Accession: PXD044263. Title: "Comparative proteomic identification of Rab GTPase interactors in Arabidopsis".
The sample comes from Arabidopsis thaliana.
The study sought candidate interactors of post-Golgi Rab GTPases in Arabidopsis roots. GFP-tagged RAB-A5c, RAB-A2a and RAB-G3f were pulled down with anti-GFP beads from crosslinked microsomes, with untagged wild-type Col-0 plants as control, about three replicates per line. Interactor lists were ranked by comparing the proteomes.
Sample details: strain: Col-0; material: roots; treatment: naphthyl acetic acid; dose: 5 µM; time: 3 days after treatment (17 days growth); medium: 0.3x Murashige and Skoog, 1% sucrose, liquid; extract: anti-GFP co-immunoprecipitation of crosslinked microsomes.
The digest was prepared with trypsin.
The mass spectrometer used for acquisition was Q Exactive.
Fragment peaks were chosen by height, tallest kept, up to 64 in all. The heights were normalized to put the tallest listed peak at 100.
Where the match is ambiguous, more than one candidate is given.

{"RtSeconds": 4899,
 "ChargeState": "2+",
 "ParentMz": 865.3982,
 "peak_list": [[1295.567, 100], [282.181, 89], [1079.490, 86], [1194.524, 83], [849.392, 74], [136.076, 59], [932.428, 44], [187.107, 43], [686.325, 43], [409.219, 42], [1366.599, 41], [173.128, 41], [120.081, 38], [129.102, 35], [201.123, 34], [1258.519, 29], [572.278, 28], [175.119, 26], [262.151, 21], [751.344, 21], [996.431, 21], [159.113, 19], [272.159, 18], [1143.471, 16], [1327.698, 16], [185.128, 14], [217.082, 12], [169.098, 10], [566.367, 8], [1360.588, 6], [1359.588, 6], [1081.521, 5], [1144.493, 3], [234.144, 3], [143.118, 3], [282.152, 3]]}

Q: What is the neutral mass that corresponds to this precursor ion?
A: The expression (m/z − 1.00728) × 2 evaluates to 1728.782 Da.

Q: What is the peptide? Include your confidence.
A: VSLATDFM[Oxidation]YNYFSR
Certainty: 99%
Next best: -

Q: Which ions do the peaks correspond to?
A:
y10-64: 1295.57
b3-18: 282.18
y8-64: 1079.49
y9-64: 1194.52
y6: 849.39
imm Y: 136.08
y7-64: 932.43
b2: 187.11
y5: 686.33
y3: 409.22
y11-64: 1366.60
internal-SL-28: 173.13
imm F: 120.08
internal-SL: 201.12
y9: 1258.52
y4: 572.28
y1: 175.12
y2: 262.15
y7: 996.43
a2: 159.11
internal-SLA: 272.16
internal-LA: 185.13
internal-TD: 217.08
b2-18: 169.10

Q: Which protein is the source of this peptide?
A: Mitochondrial import receptor subunit TOM40-1 (TOM40-1, Q9LHE5), residues 233 to 246; it is shared, with other genes numbering 2.

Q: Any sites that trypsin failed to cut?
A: Zero.

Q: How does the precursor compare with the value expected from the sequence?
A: The theoretical value, m/z 865.3982, yields a relative error of +0.1 ppm.

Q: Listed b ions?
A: b2.